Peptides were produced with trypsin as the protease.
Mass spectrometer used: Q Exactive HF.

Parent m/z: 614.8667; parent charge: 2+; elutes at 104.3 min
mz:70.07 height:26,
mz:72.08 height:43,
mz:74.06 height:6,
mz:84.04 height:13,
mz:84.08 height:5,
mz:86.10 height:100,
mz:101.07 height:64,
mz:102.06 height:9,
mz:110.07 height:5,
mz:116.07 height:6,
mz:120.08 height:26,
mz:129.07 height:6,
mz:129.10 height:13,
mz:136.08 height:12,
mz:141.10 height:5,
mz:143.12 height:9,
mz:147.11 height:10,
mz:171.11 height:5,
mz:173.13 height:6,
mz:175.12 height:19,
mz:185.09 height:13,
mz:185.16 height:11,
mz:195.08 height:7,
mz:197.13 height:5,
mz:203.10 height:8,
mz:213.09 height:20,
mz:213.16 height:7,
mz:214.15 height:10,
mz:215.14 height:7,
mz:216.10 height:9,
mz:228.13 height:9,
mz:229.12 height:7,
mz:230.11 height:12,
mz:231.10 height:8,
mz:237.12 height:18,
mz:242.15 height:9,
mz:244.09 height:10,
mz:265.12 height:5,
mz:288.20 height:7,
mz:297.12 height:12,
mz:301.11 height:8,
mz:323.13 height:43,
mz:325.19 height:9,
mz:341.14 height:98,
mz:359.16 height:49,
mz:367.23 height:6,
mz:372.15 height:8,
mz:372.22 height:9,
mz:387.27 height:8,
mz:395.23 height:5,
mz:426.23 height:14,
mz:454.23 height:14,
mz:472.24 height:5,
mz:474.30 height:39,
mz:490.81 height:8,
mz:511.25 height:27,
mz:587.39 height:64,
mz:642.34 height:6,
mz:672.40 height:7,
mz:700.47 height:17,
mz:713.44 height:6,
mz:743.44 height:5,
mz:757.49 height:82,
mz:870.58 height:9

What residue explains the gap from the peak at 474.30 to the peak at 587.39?
The match is leucine or isoleucine (L/I): gap 113.09, residue mass 113.08.

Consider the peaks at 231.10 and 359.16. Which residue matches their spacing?
The match is glutamine (Q): gap 128.06, residue mass 128.06.

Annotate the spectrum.
175.12: y(1) +R, 288.20: y(2) +L, 387.27: y(3) +V, 474.30: y(4) +S, 587.39: y(5) +L, 700.47: y(6) +I, 757.49: y(7) +G, 870.58: y(8) +I, 231.10: b(2) +ET, 359.16: b(3) +Q, 472.24: b(4) +I, 642.34: b(6) +GI, 490.81: y(9)-H2O++, 213.09: b(2)-H2O, 341.14: b(3)-H2O, 454.23: b(4)-H2O, 511.25: b(5)-H2O, 102.06: a(1), 203.10: a(2), 143.12: int. IG-CO, 171.11: int. IG, 185.16: int. VL-CO, 213.16: int. VL, 214.15: int. QI-CO, 230.11: int. TQ, 242.15: int. QI, 72.08: imm V, 74.06: imm T, 84.04: imm E-H2O, 86.10: imm L/I, 101.07: imm Q

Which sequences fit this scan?
ETQIGILSVLR
Match confidence: almost certain, 99%